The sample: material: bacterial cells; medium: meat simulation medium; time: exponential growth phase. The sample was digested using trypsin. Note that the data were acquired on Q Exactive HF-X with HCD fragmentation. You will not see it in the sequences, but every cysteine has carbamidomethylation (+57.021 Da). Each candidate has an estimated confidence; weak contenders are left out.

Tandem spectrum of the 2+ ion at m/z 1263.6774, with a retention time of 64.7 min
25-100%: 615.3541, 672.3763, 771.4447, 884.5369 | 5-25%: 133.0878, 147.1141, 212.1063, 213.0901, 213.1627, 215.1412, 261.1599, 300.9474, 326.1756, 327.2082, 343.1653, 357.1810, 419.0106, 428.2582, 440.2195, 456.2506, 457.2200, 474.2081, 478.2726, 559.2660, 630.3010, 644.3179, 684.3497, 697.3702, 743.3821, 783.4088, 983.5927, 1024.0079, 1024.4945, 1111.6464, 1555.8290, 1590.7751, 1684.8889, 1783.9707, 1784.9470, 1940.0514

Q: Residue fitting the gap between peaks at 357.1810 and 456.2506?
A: The residue matching the gap of 99.0696 is valine (V), residue mass 99.0684.

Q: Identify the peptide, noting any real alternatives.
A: AIDGVMGVVEDDTLQVIVGPGTVNK (99%)

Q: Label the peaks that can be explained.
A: 147.1141 [y1]; 212.1063 [int(GPG)]; 213.1627 [int(VI)]; 215.1412 [int(TL)]; 261.1599 [y2]; 357.1810 [b4]; 428.2582 [a5]; 456.2506 [b5]; 615.3541 [y6]; 644.3179 [b7]; 672.3763 [y7]; 743.3821 [b8]; 771.4447 [y8]; 884.5369 [y9]; 983.5927 [y10]; 1111.6464 [y11]; 1555.8290 [y15]; 1684.8889 [y16]; 1783.9707 [y17]; 1940.0514 [y19]